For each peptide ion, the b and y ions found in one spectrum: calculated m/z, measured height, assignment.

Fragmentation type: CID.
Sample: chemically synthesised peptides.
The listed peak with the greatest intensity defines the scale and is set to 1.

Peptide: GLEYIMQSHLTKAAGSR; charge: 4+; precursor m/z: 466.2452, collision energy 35
171.113 = 0.07 b2
300.155 = 0.03 b3
385.879 = 0.03 y11+++
429.559 = 0.15 y12+++
514.286 = 0.01 y10++
521.608 = 0.51 y14+++
564.623 = 1.00 y15+++
576.303 = 0.01 b5
578.315 = 0.03 y11++
643.835 = 0.02 y12++

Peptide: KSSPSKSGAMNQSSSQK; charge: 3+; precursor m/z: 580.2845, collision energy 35
216.134 = 0.02 b2
303.166 = 0.02 b3
400.219 = 0.02 b4
415.722 = 0.02 b9++
449.235 = 0.04 y4
481.242 = 0.01 b10++
487.251 = 0.02 b5
519.238 = 0.03 y10++
536.267 = 0.08 y5
538.264 = 0.06 b11++
562.754 = 0.28 y11++
602.293 = 0.02 b12++
615.346 = 0.02 b6
645.809 = 0.04 b13++
664.326 = 0.06 y6
689.325 = 0.04 b14++
702.378 = 0.02 b7
718.844 = 0.11 y14++
732.841 = 0.02 b15++
762.360 = 0.39 y15++
778.369 = 0.07 y7
796.870 = 0.13 b16++
805.876 = 1.00 y16++
830.437 = 0.01 b9
909.409 = 0.02 y8
1037.468 = 0.03 y10
1124.500 = 0.04 y11

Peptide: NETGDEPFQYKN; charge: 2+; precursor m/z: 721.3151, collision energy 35
244.093 = 0.21 b2
261.156 = 0.22 y2
345.140 = 0.10 b3
402.162 = 0.03 b4
424.219 = 0.52 y3
517.189 = 0.15 b5
549.249 = 0.02 y9++
552.278 = 0.19 y4
599.772 = 0.42 y10++
646.231 = 0.45 b6
655.288 = 0.04 b11++
664.294 = 0.27 y11++
699.346 = 0.06 y5
743.284 = 0.02 b7
796.399 = 1.00 y6
890.353 = 0.13 b8
925.441 = 0.22 y7
1018.411 = 0.48 b9
1040.468 = 0.11 y8
1097.490 = 0.46 y9
1181.475 = 0.48 b10
1198.537 = 0.66 y10
1309.570 = 0.04 b11